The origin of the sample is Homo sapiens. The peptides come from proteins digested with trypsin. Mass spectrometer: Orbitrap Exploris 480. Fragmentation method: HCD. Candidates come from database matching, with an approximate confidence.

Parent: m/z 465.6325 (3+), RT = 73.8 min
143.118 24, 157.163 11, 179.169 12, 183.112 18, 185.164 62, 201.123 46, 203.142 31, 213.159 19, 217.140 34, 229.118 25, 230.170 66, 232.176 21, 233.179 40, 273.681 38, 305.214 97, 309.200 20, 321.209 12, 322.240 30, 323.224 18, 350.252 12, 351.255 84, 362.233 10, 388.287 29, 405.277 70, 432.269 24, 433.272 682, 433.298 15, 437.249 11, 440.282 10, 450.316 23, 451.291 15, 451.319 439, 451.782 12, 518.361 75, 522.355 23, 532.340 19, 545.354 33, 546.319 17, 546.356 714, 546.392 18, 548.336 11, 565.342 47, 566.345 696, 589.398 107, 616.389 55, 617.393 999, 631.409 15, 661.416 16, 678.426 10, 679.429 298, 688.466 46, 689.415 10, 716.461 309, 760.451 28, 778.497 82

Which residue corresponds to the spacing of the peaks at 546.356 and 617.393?
Spacing 71.037 -> alanine (A), residue mass 71.037.

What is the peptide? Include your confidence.
(tmtpro)-QLAVLDK(tmtpro) (99%)

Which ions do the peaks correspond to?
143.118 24 ?, 157.163 11 ?, 179.169 12 ?, 183.112 18 ?, 185.164 62 int VL-CO, 201.123 46 int LD-CO, 203.142 31 ?, 213.159 19 int VL, 217.140 34 ?, 229.118 25 int LD, 230.170 66 ?, 232.176 21 ?, 233.179 40 ?, 273.681 38 ?, 305.214 97 tag ion, 309.200 20 ?, 321.209 12 ?, 322.240 30 ?, 323.224 18 ?, 350.252 12 ?, 351.255 84 ?, 362.233 10 ?, 388.287 29 ?, 405.277 70 a1, 432.269 24 ?, 433.272 682 b1, 433.298 15 ?, 437.249 11 ?, 440.282 10 ?, 450.316 23 ?, 451.291 15 ?, 451.319 439 y1, 451.782 12 ?, 518.361 75 a2, 522.355 23 ?, 532.340 19 ?, 545.354 33 ?, 546.319 17 ?, 546.356 714 b2, 546.392 18 ?, 548.336 11 y2-H2O, 565.342 47 ?, 566.345 696 y2, 589.398 107 a3, 616.389 55 ?, 617.393 999 b3, 631.409 15 ?, 661.416 16 y3-H2O, 678.426 10 ?, 679.429 298 y3, 688.466 46 a4, 689.415 10 ?, 716.461 309 b4, 760.451 28 ?, 778.497 82 y4

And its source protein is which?
Vitamin K-dependent protein S (PROS1, P07225), residues 603 to 609.

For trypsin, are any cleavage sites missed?
None were missed.

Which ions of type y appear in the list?
y1, y2, y3 and y4.

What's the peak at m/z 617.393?
Ion b3 is the peak at m/z 617.393: the first 3 residues (QLA), charge 1+.